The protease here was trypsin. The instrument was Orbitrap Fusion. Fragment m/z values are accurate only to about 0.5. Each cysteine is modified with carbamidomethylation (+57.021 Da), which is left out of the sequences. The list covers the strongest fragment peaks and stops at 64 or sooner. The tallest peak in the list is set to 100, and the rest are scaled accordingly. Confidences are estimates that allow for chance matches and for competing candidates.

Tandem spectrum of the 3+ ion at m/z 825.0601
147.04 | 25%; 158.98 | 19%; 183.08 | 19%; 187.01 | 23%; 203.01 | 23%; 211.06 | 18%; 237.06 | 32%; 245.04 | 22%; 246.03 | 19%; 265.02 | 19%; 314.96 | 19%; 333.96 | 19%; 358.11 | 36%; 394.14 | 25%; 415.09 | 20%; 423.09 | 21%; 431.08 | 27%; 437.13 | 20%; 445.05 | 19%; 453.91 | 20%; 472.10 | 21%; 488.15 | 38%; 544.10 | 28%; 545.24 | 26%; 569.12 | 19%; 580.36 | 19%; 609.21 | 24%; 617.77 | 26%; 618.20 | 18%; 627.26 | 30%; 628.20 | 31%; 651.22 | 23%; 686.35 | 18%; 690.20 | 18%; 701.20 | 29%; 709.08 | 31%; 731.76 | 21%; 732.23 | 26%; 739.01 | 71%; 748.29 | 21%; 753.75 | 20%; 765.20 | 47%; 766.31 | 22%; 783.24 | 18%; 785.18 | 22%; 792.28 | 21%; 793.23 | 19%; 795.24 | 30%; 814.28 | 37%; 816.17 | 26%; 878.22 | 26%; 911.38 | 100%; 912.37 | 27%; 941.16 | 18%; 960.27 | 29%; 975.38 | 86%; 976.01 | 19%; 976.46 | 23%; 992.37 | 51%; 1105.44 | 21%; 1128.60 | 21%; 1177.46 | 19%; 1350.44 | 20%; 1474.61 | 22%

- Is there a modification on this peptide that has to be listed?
  Affirmative: oxidation on M18.

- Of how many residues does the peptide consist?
  Residues: 20.

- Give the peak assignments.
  {"y1 +K": 147.04, "y3 +M[Oxidation]E": 423.09, "y5 +DL": 651.22, "y6 +N": 765.20, "y7 +L": 878.22, "y8 +P": 975.38, "y8++": 488.15, "y18++": 1105.44, "b2 +TY": 265.02, "b5 +SQF": 627.26, "b7 +WQ": 941.16, "y6-NH3": 748.29, "b3-H2O": 333.96, "b6-H2O": 795.24, "a2": 237.06, "y10++ or b5-H2O": 609.21, "immonium W": 158.98, "y6 iso1": 766.31}

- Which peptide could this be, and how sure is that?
  TYSQFWQISDEIPLNDLM[Oxidation]EK (very strong)

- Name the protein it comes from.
  Haloacid dehalogenase-like hydrolase (Tery_2614, Q111L5), residues 33 to 52.

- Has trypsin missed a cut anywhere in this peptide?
  None were missed.

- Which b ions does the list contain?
  b2, b5 and b7.

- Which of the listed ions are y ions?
  y1, y3, y5, y6, y7, y8 and y18.